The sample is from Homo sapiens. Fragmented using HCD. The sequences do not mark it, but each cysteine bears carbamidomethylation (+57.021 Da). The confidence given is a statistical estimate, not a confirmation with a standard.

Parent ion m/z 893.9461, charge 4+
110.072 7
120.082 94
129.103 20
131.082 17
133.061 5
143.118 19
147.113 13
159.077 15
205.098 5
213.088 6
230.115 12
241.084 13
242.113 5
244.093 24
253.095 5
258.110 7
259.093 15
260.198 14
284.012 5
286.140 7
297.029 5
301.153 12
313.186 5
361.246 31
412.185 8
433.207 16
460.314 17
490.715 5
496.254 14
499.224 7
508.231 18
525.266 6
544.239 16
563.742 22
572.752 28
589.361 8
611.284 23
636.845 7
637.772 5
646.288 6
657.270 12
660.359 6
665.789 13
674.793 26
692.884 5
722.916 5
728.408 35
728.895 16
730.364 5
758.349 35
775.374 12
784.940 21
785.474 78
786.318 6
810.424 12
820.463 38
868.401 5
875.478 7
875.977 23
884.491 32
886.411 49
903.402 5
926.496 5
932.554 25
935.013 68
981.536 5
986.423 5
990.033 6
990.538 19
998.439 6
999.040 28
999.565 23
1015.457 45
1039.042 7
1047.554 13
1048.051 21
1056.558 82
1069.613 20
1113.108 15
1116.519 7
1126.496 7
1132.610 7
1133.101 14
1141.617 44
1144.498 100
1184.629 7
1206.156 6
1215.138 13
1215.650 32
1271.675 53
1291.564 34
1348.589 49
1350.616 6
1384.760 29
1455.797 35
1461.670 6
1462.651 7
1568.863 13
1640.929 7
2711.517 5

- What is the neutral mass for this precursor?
  Subtract 1.00728 from the m/z and multiply the result by 4: 3571.755 Da.

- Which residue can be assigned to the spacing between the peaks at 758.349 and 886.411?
  Subtraction gives 128.062, which matches the residue mass of glutamine (Q) (128.059).

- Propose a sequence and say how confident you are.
  SATVHDFQEEFGLDQTQALAISDHFPVEVTLK
Conf.: secure, 99%

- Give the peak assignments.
  110.07 = H immonium, 120.08 = F immonium, 129.10 = y1-18, 131.08 = a2, 147.11 = y1, 159.08 = b2, 205.10 = internal-FG, 230.12 = internal-QT, 241.08 = internal-EE-18, 242.11 = b3-18, 244.09 = internal-DQ, 253.10 = internal-HD, 258.11 = internal-QE, 259.09 = internal-EE, 260.20 = y2, 286.14 = internal-GLD, 301.15 = internal-TQA, 313.19 = internal-QAL, 361.25 = y3, 433.21 = internal-FGLD, 460.31 = y4, 496.25 = b5, 499.22 = b9-18(2+), 508.23 = b9(2+), 563.74 = b10-18(2+), 572.75 = b10(2+), 589.36 = y5, 611.28 = b6, 637.77 = b11-17(2+), 646.29 = b11(2+), 665.79 = b12-18(2+), 674.79 = b12(2+), 692.88 = y12(2+), 728.41 = y13(2+), 758.35 = b7, 784.94 = y14(2+), 785.47 = y7, 810.42 = y22(3+), 820.46 = y15(2+), 868.40 = b8-18, 875.48 = y16-18(2+), 875.98 = y16-17(2+), 884.49 = y16(2+), 886.41 = b8, 903.40 = b16(2+), 926.50 = y17-17(2+), 932.55 = y8, 935.01 = y17(2+), 990.03 = y18-18(2+), 990.54 = y18-17(2+), 998.44 = b9-17, 999.04 = y18(2+), 1015.46 = b9, 1047.55 = y19-18(2+), 1048.05 = y19-17(2+), 1056.56 = y19(2+), 1069.61 = y9, 1113.11 = y20(2+), 1126.50 = b10-18, 1132.61 = y21-18(2+), 1133.10 = y21-17(2+), 1141.62 = y21(2+), 1144.50 = b10, 1184.63 = y10, 1206.16 = y22-18(2+), 1215.14 = y22(2+), 1215.65 = y22(2+) M+1, 1271.68 = y11, 1291.56 = b11, 1348.59 = b12, 1384.76 = y12, 1455.80 = y13, 1461.67 = b13, 1568.86 = y14

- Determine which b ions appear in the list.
  b2, b5, b6, b7, b8, b9, b10, b11, b12, b13 and b16.

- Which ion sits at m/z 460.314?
  For m/z 460.314, the assignment is y4: the last 4 residues (VTLK), charge 1+.

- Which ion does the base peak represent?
  m/z 1144.498 is assigned as b10, that is, the first 10 residues (SATVHDFQEE), charge 1+.